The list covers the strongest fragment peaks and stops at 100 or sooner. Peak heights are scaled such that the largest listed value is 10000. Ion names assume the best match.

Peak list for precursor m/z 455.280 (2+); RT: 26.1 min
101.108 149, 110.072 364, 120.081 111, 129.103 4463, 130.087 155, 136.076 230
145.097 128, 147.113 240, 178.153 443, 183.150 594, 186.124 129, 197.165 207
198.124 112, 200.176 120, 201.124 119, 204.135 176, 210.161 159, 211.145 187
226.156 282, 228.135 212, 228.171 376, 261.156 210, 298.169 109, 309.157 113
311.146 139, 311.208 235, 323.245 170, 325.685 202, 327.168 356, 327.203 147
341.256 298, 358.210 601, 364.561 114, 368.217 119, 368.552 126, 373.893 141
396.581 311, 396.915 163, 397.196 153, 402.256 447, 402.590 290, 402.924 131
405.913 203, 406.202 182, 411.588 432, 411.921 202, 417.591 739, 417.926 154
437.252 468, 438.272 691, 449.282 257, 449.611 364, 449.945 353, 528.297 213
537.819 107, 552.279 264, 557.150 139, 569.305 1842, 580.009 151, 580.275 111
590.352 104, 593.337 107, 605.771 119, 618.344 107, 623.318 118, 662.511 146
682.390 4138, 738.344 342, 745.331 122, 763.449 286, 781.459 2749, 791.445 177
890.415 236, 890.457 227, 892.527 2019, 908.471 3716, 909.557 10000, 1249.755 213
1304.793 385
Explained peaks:
147.113: y1
204.135: y2
261.156: y3
358.210: y4
228.135: y5²⁺
569.305: y6
682.390: y7
781.459: y8
228.171: b2
341.256: b3
763.449: b8
129.103: y1-H2O
130.087: y1-NH3
186.124: y2-H2O
552.279: y6-NH3
210.161: b2-H2O
211.145: b2-NH3
323.245: b3-H2O
438.272: b4-NH3
101.108: a1
200.176: a2
909.557: p
309.157: internal NPP
327.203: internal VLN
Match: KVLNPPGGK (confident)
Modified residues: none | Explained intensity: 61% | Source protein: Jupiter microtubule associated homolog 2 (JPT2, Q9H910) | Position in protein: 176-184 | Species: Homo sapiens | Neutral mass: 908.545 Da

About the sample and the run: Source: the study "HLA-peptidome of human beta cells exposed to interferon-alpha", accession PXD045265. The biological source of the sample is Homo sapiens. No protease step here; the peptides were measured undigested. Mass spectrometer used: Q Exactive HF.